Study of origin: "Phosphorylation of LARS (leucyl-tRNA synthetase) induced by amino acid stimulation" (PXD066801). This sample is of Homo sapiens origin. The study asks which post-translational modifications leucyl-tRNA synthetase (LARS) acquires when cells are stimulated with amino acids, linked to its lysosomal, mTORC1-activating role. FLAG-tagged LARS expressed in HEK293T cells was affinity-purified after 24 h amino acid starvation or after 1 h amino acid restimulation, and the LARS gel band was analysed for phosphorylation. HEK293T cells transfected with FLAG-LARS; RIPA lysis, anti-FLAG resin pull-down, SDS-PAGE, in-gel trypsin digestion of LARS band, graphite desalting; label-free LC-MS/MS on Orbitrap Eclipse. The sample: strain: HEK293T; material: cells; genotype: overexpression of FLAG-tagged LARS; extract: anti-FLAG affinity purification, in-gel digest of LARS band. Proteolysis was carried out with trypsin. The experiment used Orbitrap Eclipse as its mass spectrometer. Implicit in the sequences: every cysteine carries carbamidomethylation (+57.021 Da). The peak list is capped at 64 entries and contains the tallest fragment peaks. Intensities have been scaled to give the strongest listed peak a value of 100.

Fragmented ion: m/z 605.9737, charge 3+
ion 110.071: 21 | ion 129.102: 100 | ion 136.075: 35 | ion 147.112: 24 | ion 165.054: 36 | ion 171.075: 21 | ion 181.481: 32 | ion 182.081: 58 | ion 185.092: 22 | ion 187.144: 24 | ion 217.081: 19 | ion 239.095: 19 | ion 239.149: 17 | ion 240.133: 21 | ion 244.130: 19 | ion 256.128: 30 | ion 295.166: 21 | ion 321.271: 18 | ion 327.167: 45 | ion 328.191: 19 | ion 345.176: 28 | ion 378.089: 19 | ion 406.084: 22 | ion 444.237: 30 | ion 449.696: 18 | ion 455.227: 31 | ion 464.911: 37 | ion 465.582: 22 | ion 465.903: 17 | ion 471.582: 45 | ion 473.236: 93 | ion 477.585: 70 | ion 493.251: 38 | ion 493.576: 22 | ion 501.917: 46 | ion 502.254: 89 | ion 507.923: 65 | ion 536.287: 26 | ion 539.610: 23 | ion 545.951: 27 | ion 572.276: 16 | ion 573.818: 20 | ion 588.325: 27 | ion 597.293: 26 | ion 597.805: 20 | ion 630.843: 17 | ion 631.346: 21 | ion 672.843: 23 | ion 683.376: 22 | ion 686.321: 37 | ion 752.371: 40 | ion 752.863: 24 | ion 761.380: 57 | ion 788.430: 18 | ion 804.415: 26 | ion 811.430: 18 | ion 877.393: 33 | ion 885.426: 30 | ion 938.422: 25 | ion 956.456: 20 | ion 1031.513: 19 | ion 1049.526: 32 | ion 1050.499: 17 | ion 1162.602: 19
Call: TDKQPLQKPSHCTIY
ID confidence: 0.99
Monoisotopic mass: 1814.8985 Da
Intensity explained: 30%
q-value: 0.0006
Protein: Leucine--tRNA ligase, cytoplasmic (LARS1, Q9P2J5)
Protein's organism: Homo sapiens
Neutral mass: 1814.899 Da
Cleavage: one end was not made by the enzyme
Peaks accounted for: 110.071 imm. H, 136.075 imm. Y, 182.081 y1, 217.081 b2, 295.166 y2, 327.167 b3-H2O, 345.176 b3, 455.227 b4-H2O, 473.236 b4, 630.843 b11++, 631.346 b11++ M+1, 683.376 b6, 752.371 b13-H2O++, 752.863 b13-NH3++, 761.380 b13++, 811.430 b7, 877.393 y7